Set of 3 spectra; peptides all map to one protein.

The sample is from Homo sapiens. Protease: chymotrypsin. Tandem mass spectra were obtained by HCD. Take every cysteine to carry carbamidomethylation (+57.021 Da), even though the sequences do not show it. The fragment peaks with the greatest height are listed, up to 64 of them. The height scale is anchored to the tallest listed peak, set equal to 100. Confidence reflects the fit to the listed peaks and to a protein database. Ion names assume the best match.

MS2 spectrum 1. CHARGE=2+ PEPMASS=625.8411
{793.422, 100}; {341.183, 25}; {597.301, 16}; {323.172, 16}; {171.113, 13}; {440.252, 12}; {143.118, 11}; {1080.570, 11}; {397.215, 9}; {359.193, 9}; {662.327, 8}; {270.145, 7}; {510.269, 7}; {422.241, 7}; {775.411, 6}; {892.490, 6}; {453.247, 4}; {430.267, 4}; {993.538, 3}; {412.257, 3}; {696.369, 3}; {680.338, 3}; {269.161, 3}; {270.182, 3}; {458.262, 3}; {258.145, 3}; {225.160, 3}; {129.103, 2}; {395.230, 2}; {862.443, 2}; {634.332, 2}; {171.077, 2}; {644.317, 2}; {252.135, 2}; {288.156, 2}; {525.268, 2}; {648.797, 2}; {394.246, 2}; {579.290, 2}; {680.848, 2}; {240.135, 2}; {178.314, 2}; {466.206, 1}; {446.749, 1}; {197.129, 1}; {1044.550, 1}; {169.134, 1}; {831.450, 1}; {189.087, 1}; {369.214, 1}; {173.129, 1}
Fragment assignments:
269.161: y2 +HL
453.247: y4 +PS
510.269: y5 +G
597.301: y6 +S
696.369: y7 +V
793.422: y8 +P
397.215: y8²⁺
892.490: y9 +V
446.749: y9²⁺
993.538: y10 +T
1080.570: y11 +S
171.113: b2 +AV
258.145: b3 +S
359.193: b4 +T
458.262: b5 +V
579.290: y6-H2O
775.411: y8-H2O
240.135: b3-H2O
341.183: b4-H2O
440.252: b5-H2O
143.118: a2
430.267: a5
169.134: int(VP-CO)
171.077: int(ST-H2O)
189.087: int(ST)
197.129: int(VP)
270.145: int(VST-H2O)
288.156: int(VST)
525.268: int(PVSGPS)
Match: AVSTVPVSGPSHL [99%]

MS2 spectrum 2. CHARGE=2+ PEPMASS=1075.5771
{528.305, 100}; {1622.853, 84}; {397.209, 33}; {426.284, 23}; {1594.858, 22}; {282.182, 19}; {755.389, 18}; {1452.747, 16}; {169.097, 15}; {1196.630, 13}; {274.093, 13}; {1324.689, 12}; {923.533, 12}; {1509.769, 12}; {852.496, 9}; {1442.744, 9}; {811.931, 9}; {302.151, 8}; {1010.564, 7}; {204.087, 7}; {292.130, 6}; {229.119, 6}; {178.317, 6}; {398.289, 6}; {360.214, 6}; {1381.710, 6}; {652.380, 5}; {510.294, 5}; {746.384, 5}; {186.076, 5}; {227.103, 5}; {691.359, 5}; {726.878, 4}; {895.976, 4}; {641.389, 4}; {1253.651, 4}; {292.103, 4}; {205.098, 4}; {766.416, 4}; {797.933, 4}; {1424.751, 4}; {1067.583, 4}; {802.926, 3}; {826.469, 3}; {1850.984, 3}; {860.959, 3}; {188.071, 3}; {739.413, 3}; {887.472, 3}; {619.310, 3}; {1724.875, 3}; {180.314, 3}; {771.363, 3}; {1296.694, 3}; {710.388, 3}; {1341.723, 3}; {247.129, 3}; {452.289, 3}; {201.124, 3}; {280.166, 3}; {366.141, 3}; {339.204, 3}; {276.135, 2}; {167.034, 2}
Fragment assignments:
247.129: y2 +DL
360.214: y3 +L
528.305: y5 +PA
641.389: y6 +L
826.469: y9 +GAG
1724.875: y19
426.284: b4
652.380: b6 +PE
739.413: b7 +S
852.496: b8 +L
923.533: b9 +A
1010.564: b10 +S
1067.583: b11 +G
1196.630: b12 +E
1253.651: b13 +G
1324.689: b14 +A
1381.710: b15 +G
691.359: b15²⁺
1452.747: b16 +A
726.878: b16²⁺
1509.769: b17 +G
755.389: b17²⁺
1622.853: b18 +L
811.931: b18²⁺
895.976: b20²⁺ +PA
229.119: y2-H2O
510.294: y5-H2O
746.384: b17-H2O²⁺
802.926: b18-H2O²⁺
398.289: a4
1296.694: a14
1424.751: a16
1594.858: a18
169.097: int(PA)
201.124: int(SL)
227.103: int(PE)
282.182: int(LPA)
339.204: int(AGLP)
397.209: int(PALD)
Match: IRGVPESLASGEGAGAGLPALDL [99%]

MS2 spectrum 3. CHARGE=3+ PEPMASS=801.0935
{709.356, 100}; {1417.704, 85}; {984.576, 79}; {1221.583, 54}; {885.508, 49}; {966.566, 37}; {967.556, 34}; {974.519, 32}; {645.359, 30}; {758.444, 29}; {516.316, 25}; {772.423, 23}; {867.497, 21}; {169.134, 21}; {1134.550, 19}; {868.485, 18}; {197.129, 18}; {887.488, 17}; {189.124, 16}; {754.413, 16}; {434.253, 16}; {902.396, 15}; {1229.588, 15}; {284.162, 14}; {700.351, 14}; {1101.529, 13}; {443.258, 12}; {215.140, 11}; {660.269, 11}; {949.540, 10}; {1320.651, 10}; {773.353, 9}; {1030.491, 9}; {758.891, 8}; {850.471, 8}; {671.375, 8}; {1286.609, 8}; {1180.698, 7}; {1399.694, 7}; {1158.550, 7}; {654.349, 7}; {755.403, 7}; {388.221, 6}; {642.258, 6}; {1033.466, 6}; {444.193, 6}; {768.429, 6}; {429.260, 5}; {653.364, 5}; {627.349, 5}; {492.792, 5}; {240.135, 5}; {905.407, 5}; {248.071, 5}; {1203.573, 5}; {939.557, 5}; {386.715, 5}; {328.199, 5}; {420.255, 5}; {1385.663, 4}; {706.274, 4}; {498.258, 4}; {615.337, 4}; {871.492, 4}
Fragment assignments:
189.124: y2 +GL
388.221: y5 +AGA
516.316: y6 +K
645.359: y7 +E
758.444: y8 +L
887.488: y9 +E
974.519: y10 +S
1134.550: y11 +C
1221.583: y12 +S
1320.651: y13 +V
1417.704: y14 +P
709.356: y14²⁺
758.891: y15²⁺ +V
671.375: b6
772.423: b7 +T
386.715: b7²⁺
885.508: b8 +L
443.258: b8²⁺
984.576: b9 +V
492.792: b9²⁺
1180.698: b11 +PV
627.349: y7-H2O
1203.573: y12-H2O
1399.694: y14-H2O
700.351: y14-H2O²⁺
240.135: b2-NH3
653.364: b6-H2O
654.349: b6-NH3
754.413: b7-H2O
755.403: b7-NH3
867.497: b8-H2O
868.485: b8-NH3
434.253: b8-H2O²⁺
966.566: b9-H2O
967.556: b9-NH3
169.134: int(VP-CO)
197.129: int(VP)
215.140: int(TL)
248.071: int(SC)
284.162: int(PVS)
328.199: int(KAGA)
444.193: int(PVSC)
660.269: int(PVSCSE)
Match: QKLSDVTLVPVSCSELEKAGAGL [99%]

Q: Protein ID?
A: Putative hydrolase DDAH2 (DDAH2, O95865).

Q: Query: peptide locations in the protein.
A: IRGVPESLASGEGAGAGLPALDL (16-38), AVSTVPVSGPSHL (160-172), QKLSDVTLVPVSCSELEKAGAGL (250-272).

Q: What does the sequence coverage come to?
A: 59 of 285 residues covered (21%).